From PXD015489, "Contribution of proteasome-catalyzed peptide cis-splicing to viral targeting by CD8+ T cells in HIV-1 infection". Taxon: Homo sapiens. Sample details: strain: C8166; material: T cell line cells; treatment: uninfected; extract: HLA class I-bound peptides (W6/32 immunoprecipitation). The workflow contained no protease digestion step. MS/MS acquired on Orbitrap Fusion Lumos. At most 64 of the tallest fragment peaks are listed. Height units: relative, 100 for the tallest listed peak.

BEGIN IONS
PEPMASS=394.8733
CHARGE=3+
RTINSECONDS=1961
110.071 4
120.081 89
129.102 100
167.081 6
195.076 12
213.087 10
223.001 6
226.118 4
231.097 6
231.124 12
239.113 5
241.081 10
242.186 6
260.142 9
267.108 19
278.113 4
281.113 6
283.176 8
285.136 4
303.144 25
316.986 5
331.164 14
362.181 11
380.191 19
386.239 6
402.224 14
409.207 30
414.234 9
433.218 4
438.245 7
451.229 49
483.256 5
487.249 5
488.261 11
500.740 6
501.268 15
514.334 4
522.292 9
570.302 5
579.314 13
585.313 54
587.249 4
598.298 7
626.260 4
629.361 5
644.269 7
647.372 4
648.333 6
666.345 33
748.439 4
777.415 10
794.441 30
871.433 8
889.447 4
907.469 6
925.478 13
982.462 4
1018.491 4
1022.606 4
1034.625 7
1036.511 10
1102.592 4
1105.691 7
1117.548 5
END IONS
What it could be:
#1 HEIAFPGKHF | 99%
Modified residues: none; Chemical formula: C57H79N15O13; Calculated monoisotopic mass: 1181.5982 Da; Precursor mass error: -0.1 ppm; Bond coverage: 6 of 9; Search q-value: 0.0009; Neutral mass: 1181.598 Da; Order not fixed by the main ion series: H1-E2, G7-K8, H9-F10
Explained peaks:
* 110.071 = immonium H
* 120.081 = immonium F
* 226.118 = b4^2+
* 239.113 = a2
* 267.108 = b2
* 283.176 = int(PGK)
* 285.136 = y2-H2O
* 303.144 = y2
* 362.181 = b3-H2O
* 380.191 = b3
* 433.218 = b4-H2O
* 451.229 = b4
* 488.261 = y4
* 570.302 = a5
* 585.313 = y5
* 598.298 = b5